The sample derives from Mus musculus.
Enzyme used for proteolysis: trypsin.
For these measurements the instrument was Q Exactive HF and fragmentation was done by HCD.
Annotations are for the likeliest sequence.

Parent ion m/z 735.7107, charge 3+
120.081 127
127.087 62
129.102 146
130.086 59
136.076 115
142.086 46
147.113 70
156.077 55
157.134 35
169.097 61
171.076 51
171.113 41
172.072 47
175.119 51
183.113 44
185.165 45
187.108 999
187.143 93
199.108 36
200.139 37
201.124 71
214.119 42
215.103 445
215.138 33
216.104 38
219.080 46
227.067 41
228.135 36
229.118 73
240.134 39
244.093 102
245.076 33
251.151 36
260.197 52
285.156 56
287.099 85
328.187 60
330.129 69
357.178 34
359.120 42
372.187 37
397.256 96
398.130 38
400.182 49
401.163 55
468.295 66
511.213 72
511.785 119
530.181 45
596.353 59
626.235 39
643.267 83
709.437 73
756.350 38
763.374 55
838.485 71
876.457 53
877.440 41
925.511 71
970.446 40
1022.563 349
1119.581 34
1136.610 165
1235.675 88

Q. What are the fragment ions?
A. 147.113 -> y1; 260.197 -> y2; 397.256 -> y3; 468.295 -> y4; 596.353 -> y5; 709.437 -> y6; 838.485 -> y7; 925.511 -> y8; 1022.563 -> y9; 511.785 -> y9^2; 1136.610 -> y10; 1235.675 -> y11; 215.103 -> b2; 328.187 -> b3; 970.446 -> b9; 129.102 -> y1-H2O; 130.086 -> y1-NH3; 1119.581 -> y10-NH3; 187.108 -> a2; 172.072 -> GN internal; 200.139 -> NI-CO internal; 201.124 -> LD-CO internal; 214.119 -> VN internal; 228.135 -> NI internal; 229.118 -> LD internal; 244.093 -> DQ internal; 251.151 -> HL internal; 285.156 -> GNI internal; 287.099 -> DGN internal; 357.178 -> LDQ internal; 359.120 -> DQD internal; 400.182 -> DGNI internal; 216.104 -> b2 isotope

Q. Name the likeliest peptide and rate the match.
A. DVLDQDGNIVNPSEIQAHLK
Match probability: 99%